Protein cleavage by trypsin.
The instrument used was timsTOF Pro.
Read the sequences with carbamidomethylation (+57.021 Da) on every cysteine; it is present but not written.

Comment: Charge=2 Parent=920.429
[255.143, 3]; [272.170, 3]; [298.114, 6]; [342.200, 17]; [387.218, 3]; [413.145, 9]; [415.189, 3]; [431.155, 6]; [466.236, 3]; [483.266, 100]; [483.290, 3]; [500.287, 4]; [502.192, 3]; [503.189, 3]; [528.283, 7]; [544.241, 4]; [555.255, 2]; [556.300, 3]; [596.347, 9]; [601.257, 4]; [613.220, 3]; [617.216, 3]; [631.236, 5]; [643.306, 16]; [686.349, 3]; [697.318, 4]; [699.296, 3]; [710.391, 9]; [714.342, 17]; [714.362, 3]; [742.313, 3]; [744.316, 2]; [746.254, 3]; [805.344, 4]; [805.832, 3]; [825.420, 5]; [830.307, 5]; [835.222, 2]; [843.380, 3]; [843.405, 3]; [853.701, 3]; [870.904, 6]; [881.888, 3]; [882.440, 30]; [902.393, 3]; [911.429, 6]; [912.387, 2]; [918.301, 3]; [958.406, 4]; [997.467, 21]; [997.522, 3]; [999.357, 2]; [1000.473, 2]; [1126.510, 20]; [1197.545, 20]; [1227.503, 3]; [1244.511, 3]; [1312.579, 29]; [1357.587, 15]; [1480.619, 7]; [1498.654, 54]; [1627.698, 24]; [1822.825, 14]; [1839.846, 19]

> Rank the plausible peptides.
VIEWDAEDGDNIPNPR, probability 99%

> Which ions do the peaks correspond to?
y2-NH3 255.143; y2 272.170; b3 342.200; internal-EWD-H2O 413.145; internal-EWD 431.155; y4-NH3 466.236; y4 483.266; a4 500.287; internal-EWDA 502.192; b4 528.283; internal-IEWD 544.241; y5 596.347; b5 643.306; a6 686.349; y6 710.391; b6 714.342; y14-H2O++ 805.344; y14-NH3++ 805.832; y7 825.420; b7 843.380; y8 882.440; precursor-H2O++ 911.429; b8 958.406; y9 997.467; y10 1126.510; y11 1197.545; b11 1244.511; y12 1312.579; b12 1357.587; y13 1498.654; y14 1627.698; precursor 1839.846

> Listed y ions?
y2, y4, y5, y6, y7, y8, y9, y10, y11, y12, y13 and y14.

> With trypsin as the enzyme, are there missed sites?
Zero missed sites.

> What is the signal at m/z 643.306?
m/z 643.306 is b5: the first 5 residues (VIEWD), charge 1+.